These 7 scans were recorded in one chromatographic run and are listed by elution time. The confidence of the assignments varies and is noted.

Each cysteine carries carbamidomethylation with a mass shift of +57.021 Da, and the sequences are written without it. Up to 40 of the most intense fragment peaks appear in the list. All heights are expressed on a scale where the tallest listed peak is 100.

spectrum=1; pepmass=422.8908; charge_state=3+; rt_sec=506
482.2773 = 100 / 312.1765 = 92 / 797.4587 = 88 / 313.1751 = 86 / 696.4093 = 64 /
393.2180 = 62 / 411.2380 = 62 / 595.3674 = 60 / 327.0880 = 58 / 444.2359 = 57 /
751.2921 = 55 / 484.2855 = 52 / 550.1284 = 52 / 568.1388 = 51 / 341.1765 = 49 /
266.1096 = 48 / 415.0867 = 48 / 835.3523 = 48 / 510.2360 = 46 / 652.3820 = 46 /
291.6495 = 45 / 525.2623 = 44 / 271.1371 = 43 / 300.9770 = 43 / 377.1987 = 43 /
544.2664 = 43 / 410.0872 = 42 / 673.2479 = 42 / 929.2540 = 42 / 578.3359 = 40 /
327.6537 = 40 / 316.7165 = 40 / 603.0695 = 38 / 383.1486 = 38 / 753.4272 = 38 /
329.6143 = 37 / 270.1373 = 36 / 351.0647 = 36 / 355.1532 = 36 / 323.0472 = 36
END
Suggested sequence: PTAAETTLAVHR
Assignment confidence: high
Monoisotopic mass: 1265.6728 Da
Precursor neutral mass: 1265.651 Da
Interpreted peaks: 312.1765: y2, 411.2380: y3, 482.2773: y4, 595.3674: y5, 696.4093: y6, 797.4587: y7, 341.1765: b4, 578.3359: y5-NH3

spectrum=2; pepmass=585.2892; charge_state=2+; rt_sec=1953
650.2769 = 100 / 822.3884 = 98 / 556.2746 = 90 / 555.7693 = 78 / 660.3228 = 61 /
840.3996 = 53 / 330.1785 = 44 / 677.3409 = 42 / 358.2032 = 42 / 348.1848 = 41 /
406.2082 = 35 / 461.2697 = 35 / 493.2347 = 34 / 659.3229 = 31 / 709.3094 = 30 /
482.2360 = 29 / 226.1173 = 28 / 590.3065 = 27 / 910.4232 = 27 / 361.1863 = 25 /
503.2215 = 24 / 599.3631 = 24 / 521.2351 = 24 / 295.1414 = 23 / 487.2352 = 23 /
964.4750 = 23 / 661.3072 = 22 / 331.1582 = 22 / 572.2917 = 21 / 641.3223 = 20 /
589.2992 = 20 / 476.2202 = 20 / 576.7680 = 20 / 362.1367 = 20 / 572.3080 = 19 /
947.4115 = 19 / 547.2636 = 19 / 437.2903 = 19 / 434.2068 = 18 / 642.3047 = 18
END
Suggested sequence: S[Dehydrated]FLYSELSNK
Assignment confidence: fairly high
Monoisotopic mass: 1168.5764 Da
Precursor neutral mass: 1168.564 Da
Interpreted peaks: 348.1848: y3, 461.2697: y4, 590.3065: y5, 677.3409: y6, 840.3996: y7, 330.1785: b3, 493.2347: b4, 709.3094: b6, 822.3884: b7, 331.1582: y3-NH3, 572.3080: y5-H2O, 659.3229: y6-H2O, 660.3228: y6-NH3, 576.7680: parent-NH3 2+

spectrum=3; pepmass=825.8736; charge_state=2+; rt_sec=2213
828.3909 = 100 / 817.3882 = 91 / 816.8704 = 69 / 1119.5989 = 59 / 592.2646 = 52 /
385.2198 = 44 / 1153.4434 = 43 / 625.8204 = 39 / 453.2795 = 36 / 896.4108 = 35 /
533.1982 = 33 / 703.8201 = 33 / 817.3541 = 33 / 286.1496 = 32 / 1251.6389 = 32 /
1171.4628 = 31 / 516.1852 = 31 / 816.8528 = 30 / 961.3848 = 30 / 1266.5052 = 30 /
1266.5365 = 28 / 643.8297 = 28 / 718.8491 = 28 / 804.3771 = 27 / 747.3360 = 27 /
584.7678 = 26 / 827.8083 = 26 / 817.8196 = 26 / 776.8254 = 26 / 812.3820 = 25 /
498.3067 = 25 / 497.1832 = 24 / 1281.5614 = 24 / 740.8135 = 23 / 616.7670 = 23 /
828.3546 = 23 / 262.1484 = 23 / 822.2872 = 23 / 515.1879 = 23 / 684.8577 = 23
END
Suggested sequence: WVVIGDEN[Ammonia-loss]YGEGSSR
Assignment confidence: very low
Precursor neutral mass: 1649.733 Da
Interpreted peaks: 262.1484: y2, 592.2646: y6, 1153.4434: y11, 1266.5365: y12, 286.1496: b2, 385.2198: b3, 498.3067: b4, 896.4108: b8, 816.8704: parent-H2O 2+, 817.3541: parent-NH3 2+

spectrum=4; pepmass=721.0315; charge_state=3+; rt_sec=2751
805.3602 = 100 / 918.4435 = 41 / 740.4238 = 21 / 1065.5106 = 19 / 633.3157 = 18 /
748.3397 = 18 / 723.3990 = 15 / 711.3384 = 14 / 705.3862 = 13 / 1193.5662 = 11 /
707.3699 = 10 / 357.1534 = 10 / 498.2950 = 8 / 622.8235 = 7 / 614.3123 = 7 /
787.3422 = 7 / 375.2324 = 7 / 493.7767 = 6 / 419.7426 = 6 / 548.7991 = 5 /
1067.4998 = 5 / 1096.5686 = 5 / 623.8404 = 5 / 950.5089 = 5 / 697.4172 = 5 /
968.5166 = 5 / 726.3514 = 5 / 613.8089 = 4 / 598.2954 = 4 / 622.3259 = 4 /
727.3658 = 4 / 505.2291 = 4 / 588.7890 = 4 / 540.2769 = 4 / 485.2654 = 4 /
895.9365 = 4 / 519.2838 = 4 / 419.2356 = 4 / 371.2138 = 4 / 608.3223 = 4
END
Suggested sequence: ELKPTK[Carbamyl]PMQFLGDEETVR
Assignment confidence: fairly high
Monoisotopic mass: 2160.0885 Da
Precursor neutral mass: 2160.073 Da
Interpreted peaks: 375.2324: y3, 633.3157: y5, 748.3397: y6, 805.3602: y7, 918.4435: y8, 1065.5106: y9, 1193.5662: y10, 711.3384: y12 2+, 895.9365: y15 2+, 740.4238: b6, 419.2356: b7 2+, 968.5166: b8, 1096.5686: b9, 622.3259: b10 2+, 707.3699: b12 2+, 787.3422: y7-H2O, 723.3990: b6-NH3, 950.5089: b8-H2O, 540.2769: b9-NH3 2+, 613.8089: b10-NH3 2+, 357.1534: internal-PMQ, 598.2954: internal-PTK[Carbamyl]PM, 726.3514: internal-PTK[Carbamyl]PMQ

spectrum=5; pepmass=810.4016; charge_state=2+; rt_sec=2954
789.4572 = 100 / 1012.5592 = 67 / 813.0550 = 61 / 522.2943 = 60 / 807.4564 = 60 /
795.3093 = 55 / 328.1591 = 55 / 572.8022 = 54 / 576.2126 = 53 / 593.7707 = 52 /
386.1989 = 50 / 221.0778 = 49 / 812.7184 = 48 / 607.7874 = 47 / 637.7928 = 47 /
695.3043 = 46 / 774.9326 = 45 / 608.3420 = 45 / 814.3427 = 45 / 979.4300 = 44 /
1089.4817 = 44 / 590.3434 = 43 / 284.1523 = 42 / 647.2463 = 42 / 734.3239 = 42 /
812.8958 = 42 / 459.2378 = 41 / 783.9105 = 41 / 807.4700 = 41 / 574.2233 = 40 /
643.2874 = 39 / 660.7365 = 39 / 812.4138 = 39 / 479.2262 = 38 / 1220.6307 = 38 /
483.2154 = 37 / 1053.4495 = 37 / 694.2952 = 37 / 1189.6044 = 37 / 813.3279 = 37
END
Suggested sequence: VHSAVITVPAYFNDS
Assignment confidence: low
Precursor neutral mass: 1618.789 Da
Interpreted peaks: 221.0778: y2, 813.3279: y7, 807.4700: b8, 789.4572: b8-H2O

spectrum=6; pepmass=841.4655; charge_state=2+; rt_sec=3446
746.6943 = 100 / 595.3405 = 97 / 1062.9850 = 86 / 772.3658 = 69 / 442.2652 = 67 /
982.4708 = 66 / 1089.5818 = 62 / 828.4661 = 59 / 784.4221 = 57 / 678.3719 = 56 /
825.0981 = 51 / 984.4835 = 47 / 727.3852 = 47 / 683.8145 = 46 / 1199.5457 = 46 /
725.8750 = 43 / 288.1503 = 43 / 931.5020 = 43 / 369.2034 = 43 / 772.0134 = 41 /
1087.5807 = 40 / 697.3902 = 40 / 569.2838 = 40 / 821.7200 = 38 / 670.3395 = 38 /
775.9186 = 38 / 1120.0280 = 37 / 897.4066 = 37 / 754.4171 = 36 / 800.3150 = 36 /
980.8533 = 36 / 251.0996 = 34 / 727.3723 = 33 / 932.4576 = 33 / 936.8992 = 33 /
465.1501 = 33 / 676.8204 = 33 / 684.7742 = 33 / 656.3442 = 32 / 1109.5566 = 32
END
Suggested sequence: PGDVILTGTPPGVGVFR
Assignment confidence: very low
Precursor neutral mass: 1680.916 Da
Interpreted peaks: 828.4661: y8, 1087.5807: y11, 595.3405: b6, 784.4221: y16-NH3 2+, 678.3719: b7-H2O

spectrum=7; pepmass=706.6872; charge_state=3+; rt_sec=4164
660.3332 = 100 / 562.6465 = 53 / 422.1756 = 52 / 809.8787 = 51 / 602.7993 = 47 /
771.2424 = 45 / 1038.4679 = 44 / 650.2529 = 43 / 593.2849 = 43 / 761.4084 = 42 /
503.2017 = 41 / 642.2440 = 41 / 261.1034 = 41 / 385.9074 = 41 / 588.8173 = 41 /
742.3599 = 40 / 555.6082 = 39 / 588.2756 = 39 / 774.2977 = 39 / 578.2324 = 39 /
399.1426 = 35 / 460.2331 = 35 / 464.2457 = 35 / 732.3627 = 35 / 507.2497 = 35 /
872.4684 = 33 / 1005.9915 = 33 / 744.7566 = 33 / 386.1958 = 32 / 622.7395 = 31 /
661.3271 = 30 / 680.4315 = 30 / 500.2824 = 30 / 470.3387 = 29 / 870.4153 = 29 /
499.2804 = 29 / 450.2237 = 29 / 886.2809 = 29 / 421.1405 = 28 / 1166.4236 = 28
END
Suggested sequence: no peptide assigned
Precursor neutral mass: 2117.040 Da

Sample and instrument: Experimental condition: organism: Macaca fascicularis; material: sperm. Proteolytic enzyme: trypsin. The instrument used was timsTOF Pro.